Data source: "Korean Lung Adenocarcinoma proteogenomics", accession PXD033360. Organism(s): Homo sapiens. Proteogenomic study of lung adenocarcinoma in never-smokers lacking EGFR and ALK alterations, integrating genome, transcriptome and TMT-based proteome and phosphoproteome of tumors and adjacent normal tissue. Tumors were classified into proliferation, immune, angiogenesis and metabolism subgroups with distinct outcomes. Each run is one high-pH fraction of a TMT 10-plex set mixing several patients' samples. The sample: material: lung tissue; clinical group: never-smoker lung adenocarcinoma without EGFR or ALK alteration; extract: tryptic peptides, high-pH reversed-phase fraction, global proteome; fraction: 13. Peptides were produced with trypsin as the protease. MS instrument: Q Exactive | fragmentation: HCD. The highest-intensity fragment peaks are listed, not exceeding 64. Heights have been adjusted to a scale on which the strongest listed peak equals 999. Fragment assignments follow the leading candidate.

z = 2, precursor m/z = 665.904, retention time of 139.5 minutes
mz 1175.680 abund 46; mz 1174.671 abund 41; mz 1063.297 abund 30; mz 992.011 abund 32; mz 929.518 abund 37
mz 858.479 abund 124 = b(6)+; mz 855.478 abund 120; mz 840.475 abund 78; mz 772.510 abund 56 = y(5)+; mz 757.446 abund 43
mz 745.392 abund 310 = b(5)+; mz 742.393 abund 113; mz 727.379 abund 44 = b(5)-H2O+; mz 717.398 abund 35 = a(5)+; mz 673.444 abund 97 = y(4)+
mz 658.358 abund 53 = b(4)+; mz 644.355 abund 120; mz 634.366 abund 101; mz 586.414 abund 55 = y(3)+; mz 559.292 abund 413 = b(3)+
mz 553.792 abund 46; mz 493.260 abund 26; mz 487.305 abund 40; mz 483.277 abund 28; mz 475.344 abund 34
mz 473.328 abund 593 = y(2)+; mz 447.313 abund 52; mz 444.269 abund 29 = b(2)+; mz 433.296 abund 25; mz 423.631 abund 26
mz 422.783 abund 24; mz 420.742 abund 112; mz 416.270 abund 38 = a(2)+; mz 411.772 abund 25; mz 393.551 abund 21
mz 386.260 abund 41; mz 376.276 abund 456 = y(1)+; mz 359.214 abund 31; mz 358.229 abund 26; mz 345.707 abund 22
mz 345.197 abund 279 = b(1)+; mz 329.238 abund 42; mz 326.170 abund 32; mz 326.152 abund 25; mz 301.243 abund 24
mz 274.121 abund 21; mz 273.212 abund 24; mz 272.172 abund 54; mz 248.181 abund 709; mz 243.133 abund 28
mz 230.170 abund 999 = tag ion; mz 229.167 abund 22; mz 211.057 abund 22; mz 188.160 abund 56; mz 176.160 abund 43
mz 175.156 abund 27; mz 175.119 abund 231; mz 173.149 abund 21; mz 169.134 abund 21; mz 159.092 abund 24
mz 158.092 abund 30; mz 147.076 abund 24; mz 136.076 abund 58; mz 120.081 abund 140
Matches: {"(+229.16)-DVDVSLPK(+229.16)": "near certain, 99%"}
Modified residues: a TMT 6/10/11-plex tag on the N-terminus and a TMT 6/10/11-plex tag on K8 | Calculated mass: 1329.7910 Da | Share of listed intensity explained: 54% | Cleavages seen: 7 of 7 | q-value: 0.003 | Taxon: Homo sapiens | Precursor neutral mass: 1329.793 Da | Termini: one end was not made by the enzyme | Residues whose order the peaks leave open: none